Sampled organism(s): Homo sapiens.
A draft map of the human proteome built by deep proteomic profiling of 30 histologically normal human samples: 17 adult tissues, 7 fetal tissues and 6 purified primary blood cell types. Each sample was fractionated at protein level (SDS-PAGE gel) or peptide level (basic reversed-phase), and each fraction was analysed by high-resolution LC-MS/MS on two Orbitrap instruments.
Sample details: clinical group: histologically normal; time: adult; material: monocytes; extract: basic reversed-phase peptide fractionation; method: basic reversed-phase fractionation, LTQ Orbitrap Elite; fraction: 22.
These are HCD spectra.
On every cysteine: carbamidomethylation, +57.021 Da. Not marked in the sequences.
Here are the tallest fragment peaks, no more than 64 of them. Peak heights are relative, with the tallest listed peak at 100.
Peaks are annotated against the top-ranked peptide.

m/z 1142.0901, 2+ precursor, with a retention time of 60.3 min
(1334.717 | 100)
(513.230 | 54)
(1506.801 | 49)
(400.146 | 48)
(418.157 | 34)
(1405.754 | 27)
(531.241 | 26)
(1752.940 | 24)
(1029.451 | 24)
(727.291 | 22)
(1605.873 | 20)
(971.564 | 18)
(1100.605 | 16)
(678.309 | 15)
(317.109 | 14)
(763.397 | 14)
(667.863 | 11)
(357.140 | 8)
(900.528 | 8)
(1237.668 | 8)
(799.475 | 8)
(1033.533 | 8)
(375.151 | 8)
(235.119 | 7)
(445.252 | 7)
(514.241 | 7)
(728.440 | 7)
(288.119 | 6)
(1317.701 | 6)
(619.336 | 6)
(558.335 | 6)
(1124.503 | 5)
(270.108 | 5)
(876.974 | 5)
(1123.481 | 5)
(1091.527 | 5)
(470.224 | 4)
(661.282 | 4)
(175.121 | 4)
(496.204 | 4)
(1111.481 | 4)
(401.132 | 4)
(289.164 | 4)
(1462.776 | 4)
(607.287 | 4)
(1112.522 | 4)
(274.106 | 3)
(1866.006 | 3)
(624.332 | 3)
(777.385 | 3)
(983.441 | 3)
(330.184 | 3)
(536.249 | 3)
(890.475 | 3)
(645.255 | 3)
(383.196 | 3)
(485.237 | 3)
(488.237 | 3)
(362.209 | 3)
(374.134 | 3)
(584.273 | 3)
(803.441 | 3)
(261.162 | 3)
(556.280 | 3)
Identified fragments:
175.121,y1 +R
289.164,y2 +N
445.252,y4 +GV
558.335,y5 +I
728.440,y7 +GI
799.475,y8 +A
900.528,y9 +T
971.564,y10 +A
1100.605,y11 +E
1237.668,y12 +H
619.336,y12²⁺
1334.717,y13 +P
667.863,y13²⁺
1405.754,y14 +A
1506.801,y15 +T
1605.873,y16 +V
803.441,y16²⁺
1752.940,y17 +F
876.974,y17²⁺
317.109,b3 +[Carbamyl]-SGE
418.157,b4 +T
531.241,b5 +I
678.309,b6 +F
777.385,b7 +V
1317.701,y13-NH3
400.146,b4-H2O
513.230,b5-H2O
235.119,int PH
261.162,int IF
270.108,int GET-H2O
288.119,int GET
362.209,int TIF
536.249,int PHEAT
607.287,int PHEATA
Peptide: [Carbamyl]-SGETIFVTAPHEATAGIIGVNR
Conf.: high
Elemental formula: C99H159N29O33
Precursor error: +0.1 ppm
Bonds covered: 17 of 21
Protein match: Clathrin heavy chain 1 (CLTC, Q00610)
Position in protein: 299-320
Protein's organism: Homo sapiens
Observed mass: 2282.166 Da